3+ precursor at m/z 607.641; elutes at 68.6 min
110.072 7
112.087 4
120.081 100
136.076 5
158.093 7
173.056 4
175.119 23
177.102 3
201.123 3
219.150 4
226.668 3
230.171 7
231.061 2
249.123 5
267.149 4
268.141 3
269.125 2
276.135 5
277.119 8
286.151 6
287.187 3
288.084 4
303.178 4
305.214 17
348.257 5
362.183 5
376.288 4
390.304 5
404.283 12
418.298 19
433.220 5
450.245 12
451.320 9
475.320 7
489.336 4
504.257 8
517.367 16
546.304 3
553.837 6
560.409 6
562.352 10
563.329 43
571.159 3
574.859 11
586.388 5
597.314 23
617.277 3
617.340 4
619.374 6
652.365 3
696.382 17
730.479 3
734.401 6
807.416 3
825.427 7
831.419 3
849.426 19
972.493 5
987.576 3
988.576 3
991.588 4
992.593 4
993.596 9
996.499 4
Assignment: [TMTpro]-LGSGN[Deamidated]DFEVFFQR - almost certain, 99%
Mods: a TMTpro tag on the N-terminus and deamidation on N5 | Chemical formula: C77[13C]7H122N18[15N]2O25 | Theoretical neutral mass: 1819.9066 Da | Bonds covered: 12 of 12 | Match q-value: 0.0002 | Precursor neutral mass: 1819.901 Da | Residues the ladder does not order: none
Peak annotations:
110.072 7 ?
112.087 4 R-NH3 immonium
120.081 100 F immonium
136.076 5 ?
158.093 7 y1-NH3
173.056 4 internal GN[Deamidated]
175.119 23 y1
177.102 3 ?
201.123 3 ?
219.150 4 ?
226.668 3 ?
230.171 7 ?
231.061 2 internal N[Deamidated]D
249.123 5 internal FE-CO
267.149 4 ?
268.141 3 ?
269.125 2 ?
276.135 5 internal FQ
277.119 8 internal FE
286.151 6 y2-NH3
287.187 3 ?
288.084 4 internal GN[Deamidated]D
303.178 4 y2
305.214 17 whole tag
348.257 5 ?
362.183 5 ?
376.288 4 ?
390.304 5 a1
404.283 12 ?
418.298 19 b1
433.220 5 y3-NH3
450.245 12 y3
451.320 9 ?
475.320 7 b2
489.336 4 ?
504.257 8 ?
517.367 16 ?
546.304 3 ?
553.837 6 ?
560.409 6 ?
562.352 10 b3
563.329 43 ?
571.159 3 ?
574.859 11 ?
586.388 5 ?
597.314 23 y4
617.277 3 ?
617.340 4 ?
619.374 6 b4
652.365 3 ?
696.382 17 y5
730.479 3 ?
734.401 6 b5
807.416 3 y6-H2O
825.427 7 y6
831.419 3 b6-H2O
849.426 19 b6
972.493 5 y7
987.576 3 ?
988.576 3 ?
991.588 4 ?
992.593 4 ?
993.596 9 ?
996.499 4 b7

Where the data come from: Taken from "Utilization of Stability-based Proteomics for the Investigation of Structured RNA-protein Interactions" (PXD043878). Sample organism: Homo sapiens. The sample: strain: LNCaP; material: nuclear lysate. Proteins were digested with trypsin. How were the spectra acquired? On Orbitrap Exploris 480, using HCD.